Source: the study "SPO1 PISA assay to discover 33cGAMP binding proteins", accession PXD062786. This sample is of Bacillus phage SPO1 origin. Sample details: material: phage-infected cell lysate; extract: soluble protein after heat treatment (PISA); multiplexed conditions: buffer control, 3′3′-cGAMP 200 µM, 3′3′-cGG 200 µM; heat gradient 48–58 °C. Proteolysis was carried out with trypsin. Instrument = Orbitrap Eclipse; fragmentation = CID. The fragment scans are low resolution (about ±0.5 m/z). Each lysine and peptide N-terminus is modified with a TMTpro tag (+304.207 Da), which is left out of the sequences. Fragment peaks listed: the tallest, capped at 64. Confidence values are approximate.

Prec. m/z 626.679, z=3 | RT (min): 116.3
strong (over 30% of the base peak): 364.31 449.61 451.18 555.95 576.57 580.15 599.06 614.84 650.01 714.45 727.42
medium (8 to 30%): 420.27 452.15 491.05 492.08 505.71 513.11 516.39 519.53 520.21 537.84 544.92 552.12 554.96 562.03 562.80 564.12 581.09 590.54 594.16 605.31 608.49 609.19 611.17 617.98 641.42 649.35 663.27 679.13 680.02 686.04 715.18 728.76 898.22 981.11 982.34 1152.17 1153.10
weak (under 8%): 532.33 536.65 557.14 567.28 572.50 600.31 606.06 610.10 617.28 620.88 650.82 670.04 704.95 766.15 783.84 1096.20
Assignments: {"364.31": "y(3)++", "449.61": "y(5)++", "451.18": "y(1)", "452.15": "y(1) 13C", "491.05": "b(6)++", "513.11": "y(6)++", "519.53": "b(7)++", "532.33": "b(2)", "567.28": "b(8)-H2O++", "576.57": "b(8)++", "580.15": "y(2)", "581.09": "y(2) 13C", "620.88": "parent-H2O+++", "650.01": "b(9)++", "679.13": "b(3)", "714.45": "b(10)++", "727.42": "y(3)", "766.15": "b(4)"}
Ranking:
- NLFSSQGIM[Oxidation]EK: very strong, 99%
Modified residues: oxidation on M9
Monoisotopic mass: 1877.0214 Da
Backbone bonds with an ion: 9 of 10
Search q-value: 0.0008
Precursor neutral mass: 1877.015 Da